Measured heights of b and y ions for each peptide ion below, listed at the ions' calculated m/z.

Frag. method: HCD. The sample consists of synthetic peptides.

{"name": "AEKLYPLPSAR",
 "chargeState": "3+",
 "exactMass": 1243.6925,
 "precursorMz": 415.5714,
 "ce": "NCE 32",
 "mz": [175.119, 201.087, 215.624, 246.156, 329.182, 333.188, 351.695, 430.241, 442.266, 543.325, 605.329, 640.378, 702.382],
 "rel": [9.0, 2.0, 13.0, 2.0, 3.0, 11.0, 4.0, 100.0, 5.0, 2.0, 24.0, 2.0, 4.0],
 "label": ["y1", "b2", "y4^2+", "y2", "b3", "y3", "b6^2+", "y4", "b4", "y5", "b5", "y6", "b6"]}

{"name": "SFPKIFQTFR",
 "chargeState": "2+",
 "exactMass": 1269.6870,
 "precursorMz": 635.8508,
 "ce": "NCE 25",
 "mz": [235.108, 470.274, 518.801, 551.294, 573.340, 592.335, 698.362, 811.446, 939.541, 1036.594],
 "rel": [4.0, 2.0, 100.0, 2.0, 3.0, 2.0, 8.0, 8.0, 2.0, 8.0],
 "label": ["b2", "y7^2+", "y8^2+", "y4", "b5", "y9^2+", "y5", "y6", "y7", "y8"]}

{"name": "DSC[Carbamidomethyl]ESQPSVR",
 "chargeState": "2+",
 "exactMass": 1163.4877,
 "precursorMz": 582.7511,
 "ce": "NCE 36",
 "mz": [175.119, 203.066, 274.187, 361.219, 363.097, 458.272, 481.722, 492.139, 579.172, 586.331, 673.363, 802.405, 962.436],
 "rel": [15.0, 7.0, 4.0, 6.0, 8.0, 100.0, 1.0, 3.0, 1.0, 18.0, 81.0, 49.0, 17.0],
 "label": ["y1", "b2", "y2", "y3", "b3", "y4", "y8^2+", "b4", "b5", "y5", "y6", "y7", "y8"]}

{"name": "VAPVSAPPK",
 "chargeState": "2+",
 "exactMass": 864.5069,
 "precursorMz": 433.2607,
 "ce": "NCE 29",
 "mz": [147.113, 171.113, 244.166, 341.218, 348.208, 383.727, 412.255, 499.287, 598.356, 695.409, 766.446],
 "rel": [2.0, 12.0, 4.0, 30.0, 100.0, 4.0, 3.0, 31.0, 14.0, 32.0, 3.0],
 "label": ["y1", "b2", "y2", "y3", "y7^2+", "y8^2+", "y4", "y5", "y6", "y7", "y8"]}

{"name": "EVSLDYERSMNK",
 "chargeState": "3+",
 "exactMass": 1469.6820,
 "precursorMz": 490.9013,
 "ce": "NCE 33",
 "mz": [147.113, 229.118, 261.156, 316.150, 318.168, 382.690, 392.196, 464.221, 479.228, 521.735, 578.277, 621.793, 635.329, 671.327, 764.372, 927.435, 1042.462],
 "rel": [17.0, 9.0, 11.0, 12.0, 2.0, 4.0, 2.0, 39.0, 3.0, 100.0, 31.0, 67.0, 6.0, 2.0, 10.0, 9.0, 21.0],
 "label": ["y1", "b2", "y2", "b3", "y5^2+", "y6^2+", "y3", "y7^2+", "y4", "y8^2+", "y9^2+", "y10^2+", "y5", "y11^2+", "y6", "y7", "y8"]}

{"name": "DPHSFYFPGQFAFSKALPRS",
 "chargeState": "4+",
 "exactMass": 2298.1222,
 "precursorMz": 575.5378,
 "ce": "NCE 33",
 "mz": [106.050, 213.087, 336.214, 350.146, 359.204, 374.158, 379.730, 437.178, 447.693, 453.264, 469.258, 472.288, 488.782, 518.281, 543.325, 562.317, 584.246, 626.346, 654.857, 671.420, 703.383, 747.310, 758.452, 776.917, 894.378, 905.520, 976.557, 1123.626],
 "rel": [10.0, 1.0, 2.0, 5.0, 12.0, 3.0, 3.0, 3.0, 3.0, 4.0, 59.0, 8.0, 5.0, 4.0, 18.0, 11.0, 9.0, 11.0, 34.0, 6.0, 100.0, 32.0, 14.0, 3.0, 11.0, 12.0, 9.0, 6.0],
 "label": ["y1", "b2", "y6^2+", "b3", "y3", "b6^2+", "y7^2+", "b4", "b7^2+", "y8^2+", "y13^3+", "y4", "y9^2+", "y14^3+", "y5", "y10^2+", "b5", "y11^2+", "y12^2+", "y6", "y13^2+", "b6", "y7", "y14^2+", "b7", "y8", "y9", "y10"]}

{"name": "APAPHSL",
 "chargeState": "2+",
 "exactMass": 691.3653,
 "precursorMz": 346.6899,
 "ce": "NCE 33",
 "mz": [110.071, 132.102, 169.097, 219.134, 240.134, 311.171, 356.193, 453.246, 524.283, 621.336],
 "rel": [100.0, 25.0, 24.0, 12.0, 3.0, 63.0, 34.0, 42.0, 23.0, 11.0],
 "label": ["imm H", "y1", "b2", "y2", "b3", "y6^2+", "y3", "y4", "y5", "y6"]}

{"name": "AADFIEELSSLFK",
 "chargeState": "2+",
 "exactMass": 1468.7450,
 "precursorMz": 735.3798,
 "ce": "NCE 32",
 "mz": [143.081, 147.113, 258.108, 294.181, 405.177, 407.265, 494.297, 581.329, 694.413, 823.456, 952.499, 1065.583, 1212.651, 1327.678],
 "rel": [28.0, 22.0, 100.0, 25.0, 30.0, 7.0, 23.0, 46.0, 28.0, 23.0, 90.0, 53.0, 13.0, 20.0],
 "label": ["b2", "y1", "b3", "y2", "b4", "y3", "y4", "y5", "y6", "y7", "y8", "y9", "y10", "y11"]}